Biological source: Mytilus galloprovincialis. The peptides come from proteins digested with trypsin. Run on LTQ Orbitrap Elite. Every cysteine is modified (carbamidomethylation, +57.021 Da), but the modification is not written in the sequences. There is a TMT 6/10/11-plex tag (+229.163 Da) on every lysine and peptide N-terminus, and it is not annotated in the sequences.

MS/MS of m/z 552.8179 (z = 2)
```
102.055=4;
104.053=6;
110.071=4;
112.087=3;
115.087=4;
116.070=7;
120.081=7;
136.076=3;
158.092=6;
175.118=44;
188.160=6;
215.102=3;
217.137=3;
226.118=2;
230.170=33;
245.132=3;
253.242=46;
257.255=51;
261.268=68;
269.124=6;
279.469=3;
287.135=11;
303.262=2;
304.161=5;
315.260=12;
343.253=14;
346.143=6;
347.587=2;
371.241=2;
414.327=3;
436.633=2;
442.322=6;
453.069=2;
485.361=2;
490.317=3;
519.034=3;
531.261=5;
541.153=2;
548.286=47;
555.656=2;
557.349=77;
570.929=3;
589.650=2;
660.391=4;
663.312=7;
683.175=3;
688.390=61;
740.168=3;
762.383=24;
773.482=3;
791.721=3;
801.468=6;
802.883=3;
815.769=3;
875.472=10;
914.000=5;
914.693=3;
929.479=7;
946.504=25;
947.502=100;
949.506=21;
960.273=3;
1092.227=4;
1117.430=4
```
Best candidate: LVDMIER
Confidence: firm
PTMs: only the fixed ones | Precursor mass error: +0.1 ppm | Bonds covered: 6 of 6 | Protein's organism: Mytilus galloprovincialis | Precursor neutral mass: 1103.621 Da
Peak labels: 175.118 -> y1 | 304.161 -> y2 | 548.286 -> y4 | 663.312 -> y5 | 762.383 -> y6 | 343.253 -> b1 | 442.322 -> b2 | 557.349 -> b3 | 688.390 -> b4 | 801.468 -> b5 | 158.092 -> y1-NH3 | 287.135 -> y2-NH3 | 531.261 -> y4-NH3 | 315.260 -> a1 | 414.327 -> a2 | 660.391 -> a4 | 773.482 -> a5 | 215.102 -> internal VD | 217.137 -> internal MI-CO | 245.132 -> internal MI | 346.143 -> internal VDM | 102.055 -> Imm-E | 104.053 -> Imm-M | 112.087 -> Imm-R-NH3 | 230.170 -> intact tag